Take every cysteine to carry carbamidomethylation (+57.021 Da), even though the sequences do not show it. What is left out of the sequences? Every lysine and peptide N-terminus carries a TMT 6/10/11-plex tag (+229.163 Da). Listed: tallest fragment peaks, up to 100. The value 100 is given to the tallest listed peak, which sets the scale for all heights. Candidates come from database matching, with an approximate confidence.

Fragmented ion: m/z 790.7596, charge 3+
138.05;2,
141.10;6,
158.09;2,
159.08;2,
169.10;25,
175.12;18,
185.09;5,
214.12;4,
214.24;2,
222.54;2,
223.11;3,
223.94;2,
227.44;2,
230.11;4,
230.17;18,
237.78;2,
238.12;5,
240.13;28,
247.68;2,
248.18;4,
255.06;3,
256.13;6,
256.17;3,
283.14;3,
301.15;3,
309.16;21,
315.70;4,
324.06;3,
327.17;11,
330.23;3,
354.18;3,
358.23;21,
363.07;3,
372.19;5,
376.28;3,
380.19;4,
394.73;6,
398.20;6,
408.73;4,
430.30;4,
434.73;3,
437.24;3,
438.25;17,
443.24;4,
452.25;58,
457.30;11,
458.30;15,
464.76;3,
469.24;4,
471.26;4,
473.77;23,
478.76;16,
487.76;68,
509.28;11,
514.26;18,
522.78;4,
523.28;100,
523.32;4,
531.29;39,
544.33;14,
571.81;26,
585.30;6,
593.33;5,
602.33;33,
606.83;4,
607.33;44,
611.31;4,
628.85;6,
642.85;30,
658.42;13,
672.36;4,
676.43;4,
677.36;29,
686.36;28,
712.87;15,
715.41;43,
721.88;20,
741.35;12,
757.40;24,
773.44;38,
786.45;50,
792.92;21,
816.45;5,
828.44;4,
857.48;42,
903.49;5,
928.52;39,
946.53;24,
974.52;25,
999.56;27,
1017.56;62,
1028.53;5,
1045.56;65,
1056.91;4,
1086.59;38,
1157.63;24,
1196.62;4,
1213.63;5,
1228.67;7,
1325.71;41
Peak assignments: 175.12 y(1), 531.29 y(5), 602.33 y(6), 715.41 y(7), 786.45 y(8), 857.48 y(9), 928.52 y(10), 464.76 y(10)(2+), 999.56 y(11), 1086.59 y(12), 1157.63 y(13), 1228.67 y(14), 1325.71 y(15), 816.45 b(7), 408.73 b(7)(2+), 903.49 b(8), 452.25 b(8)(2+), 974.52 b(9), 487.76 b(9)(2+), 1045.56 b(10), 523.28 b(10)(2+), 571.81 b(11)(2+), 607.33 b(12)(2+), 642.85 b(13)(2+), 686.36 b(14)(2+), 721.88 b(15)(2+), 757.40 b(16)(2+), 792.92 b(17)(2+), 828.44 b(18)(2+), 158.09 y(1)-NH3, 514.26 y(5)-NH3, 585.30 y(6)-NH3, 443.24 b(8)-H2O(2+), 478.76 b(9)-H2O(2+), 1028.53 b(10)-NH3, 1196.62 b(12)-NH3, 677.36 b(14)-H2O(2+), 712.87 b(15)-H2O(2+), 946.53 a(9), 1017.56 a(10), 141.10 int AP-CO, 159.08 int AS, 169.10 int AP, 185.09 int PS, 214.12 int AAA, 230.11 int ASA, 238.12 int APS-H2O, 240.13 int AAP, 256.13 int APS, 256.17 int AAL, 301.15 int ASAA, 327.17 int SAAP, 398.20 int PAASA, 469.24 int PAASAA, 230.17 intact tag
Sequence: RSGASGASAAPAASAAAALAPSATR [confident]
Formula: C95[13C]4H169N32[15N]O34; Calculated mass: 2369.2614 Da; Intensity explained: 80%; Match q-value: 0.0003; Order not fixed by the main ion series: R1-A7, P21-T24

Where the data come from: Species sampled: Homo sapiens. The enzyme used for digestion was trypsin. Fragmentation by HCD; spectra measured on Q Exactive.